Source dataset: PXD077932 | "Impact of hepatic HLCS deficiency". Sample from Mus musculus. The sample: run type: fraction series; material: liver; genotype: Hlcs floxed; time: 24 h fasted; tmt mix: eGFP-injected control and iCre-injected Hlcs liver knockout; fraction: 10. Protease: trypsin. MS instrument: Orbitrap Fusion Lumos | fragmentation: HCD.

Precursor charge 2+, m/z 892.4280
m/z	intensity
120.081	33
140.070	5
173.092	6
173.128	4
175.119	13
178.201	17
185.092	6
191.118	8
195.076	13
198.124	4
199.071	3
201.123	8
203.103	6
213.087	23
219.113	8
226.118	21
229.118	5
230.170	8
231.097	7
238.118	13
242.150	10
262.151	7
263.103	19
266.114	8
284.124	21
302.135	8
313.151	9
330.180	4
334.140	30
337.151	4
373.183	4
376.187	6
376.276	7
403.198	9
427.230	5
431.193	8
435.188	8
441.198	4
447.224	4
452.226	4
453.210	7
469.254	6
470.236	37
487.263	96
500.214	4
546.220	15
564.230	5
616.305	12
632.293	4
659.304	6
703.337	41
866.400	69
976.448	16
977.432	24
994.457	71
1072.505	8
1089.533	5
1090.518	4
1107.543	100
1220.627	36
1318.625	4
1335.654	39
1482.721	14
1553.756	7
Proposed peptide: ETAFDILQYSEPQSR
P(correct): 0.99
PTMs: none | Formula: C78H118N20O28 | Share of listed intensity explained: 87% | Bonds covered: 12 of 14 | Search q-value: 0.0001 | Taxon: Mus musculus | Stretches of unproven order: E1-T2, P12-Q13
Fragment matches: 175.119 -> y1 | 262.151 -> y2 | 487.263 -> y4 | 616.305 -> y5 | 703.337 -> y6 | 866.400 -> y7 | 994.457 -> y8 | 1107.543 -> y9 | 1220.627 -> y10 | 1335.654 -> y11 | 1482.721 -> y12 | 1553.756 -> y13 | 231.097 -> b2 | 302.135 -> b3 | 564.230 -> b5 | 373.183 -> y3-NH3 | 469.254 -> y4-H2O | 470.236 -> y4-NH3 | 976.448 -> y8-H2O | 977.432 -> y8-NH3 | 1089.533 -> y9-H2O | 1090.518 -> y9-NH3 | 1318.625 -> y11-NH3 | 213.087 -> b2-H2O | 284.124 -> b3-H2O | 431.193 -> b4-H2O | 546.220 -> b5-H2O | 659.304 -> b6-H2O | 203.103 -> a2 | 173.092 -> internal TA | 191.118 -> internal AF-CO | 198.124 -> internal PQ-CO | 201.123 -> internal DI-CO | 219.113 -> internal AF | 226.118 -> internal PQ | 229.118 -> internal DI | 242.150 -> internal LQ | 263.103 -> internal FD | 313.151 -> internal PQS | 334.140 -> internal AFD | 376.187 -> internal FDI | 435.188 -> internal TAFD | 447.224 -> internal AFDI | 120.081 -> Imm-F